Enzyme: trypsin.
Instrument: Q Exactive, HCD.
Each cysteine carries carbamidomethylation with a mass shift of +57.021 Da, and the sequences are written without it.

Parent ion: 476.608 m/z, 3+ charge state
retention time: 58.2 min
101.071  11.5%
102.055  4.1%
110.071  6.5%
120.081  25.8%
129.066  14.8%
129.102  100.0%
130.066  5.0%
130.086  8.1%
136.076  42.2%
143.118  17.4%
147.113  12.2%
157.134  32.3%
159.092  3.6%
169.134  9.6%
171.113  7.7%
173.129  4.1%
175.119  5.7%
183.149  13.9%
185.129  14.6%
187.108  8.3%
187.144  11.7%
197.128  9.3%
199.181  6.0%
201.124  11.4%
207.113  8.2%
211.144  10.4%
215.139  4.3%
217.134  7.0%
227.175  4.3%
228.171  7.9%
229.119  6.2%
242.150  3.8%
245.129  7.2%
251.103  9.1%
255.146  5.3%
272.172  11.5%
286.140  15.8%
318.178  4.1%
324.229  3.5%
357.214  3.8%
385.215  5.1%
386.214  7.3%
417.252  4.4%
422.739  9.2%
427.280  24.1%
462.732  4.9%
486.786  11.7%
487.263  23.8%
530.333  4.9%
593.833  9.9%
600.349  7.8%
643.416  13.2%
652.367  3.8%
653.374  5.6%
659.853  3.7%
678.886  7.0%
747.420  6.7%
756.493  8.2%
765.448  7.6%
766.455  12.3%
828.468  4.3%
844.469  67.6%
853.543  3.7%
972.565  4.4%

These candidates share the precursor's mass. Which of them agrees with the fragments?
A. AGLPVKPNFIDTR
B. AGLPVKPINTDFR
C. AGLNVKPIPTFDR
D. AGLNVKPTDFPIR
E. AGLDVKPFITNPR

Chosen: E (AGLDVKPFITNPR).

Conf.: near certain
Fragment annotation:
- 844.469: y(7)
- 120.081: immonium F
- 487.263: y(4)
- 286.140: GLD internal
- 129.066: b(2)
- 486.786: y(8)(2+)
- 101.071: a(2)
- 272.172: y(2)
- 593.833: y(10)(2+)
- 422.739: y(7)(2+)
- 600.349: y(5)
- 386.214: y(3)
- 678.886: y(12)(2+)
- 747.420: y(6)
- 175.119: y(1)
- 255.146: y(2)-17
- 972.565: y(8)
- 828.468: b(8)
- 242.150: b(3)